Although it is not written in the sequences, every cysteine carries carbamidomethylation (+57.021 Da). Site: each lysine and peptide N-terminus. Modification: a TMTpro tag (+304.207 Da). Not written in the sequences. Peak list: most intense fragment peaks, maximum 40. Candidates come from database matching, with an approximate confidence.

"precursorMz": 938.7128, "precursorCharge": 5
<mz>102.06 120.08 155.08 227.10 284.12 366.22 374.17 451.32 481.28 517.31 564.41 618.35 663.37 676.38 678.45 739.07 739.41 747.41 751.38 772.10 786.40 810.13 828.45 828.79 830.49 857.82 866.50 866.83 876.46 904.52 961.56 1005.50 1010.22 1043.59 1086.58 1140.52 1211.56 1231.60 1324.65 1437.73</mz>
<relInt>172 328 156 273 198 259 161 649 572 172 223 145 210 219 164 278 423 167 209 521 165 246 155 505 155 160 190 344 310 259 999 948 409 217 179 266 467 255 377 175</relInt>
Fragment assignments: y1+ 451.32, y2+ 564.41, y3+ 678.45, y6++ 481.28, b3+ 618.35, b5+ 830.49, b6+ 961.56, b13++ 1043.59, b14+++ 739.07, b15+++ 772.10, b17+++ 828.79, b18+++ 866.50, PGE internal 284.12, imm(E) 102.06, b14+++ 13C 739.41, b18+++ 13C 866.83
Suggested sequence: GQQLVMMPNKHNVEVLGILSDDVETDSVAPGENLK (very likely)
PTMs: only the fixed ones | Theoretical neutral mass: 4688.4975 Da | Mass error: +6.4 ppm | Backbone bonds with an ion: 12 of 34 | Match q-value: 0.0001

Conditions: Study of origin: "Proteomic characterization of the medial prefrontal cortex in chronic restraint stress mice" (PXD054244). The material is from Mus musculus. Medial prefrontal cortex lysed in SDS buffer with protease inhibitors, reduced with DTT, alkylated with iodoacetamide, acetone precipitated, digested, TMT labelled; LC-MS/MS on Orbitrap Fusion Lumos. Sample details: material: medial prefrontal cortex. Digestion was done with trypsin. The data come from Orbitrap Fusion Lumos.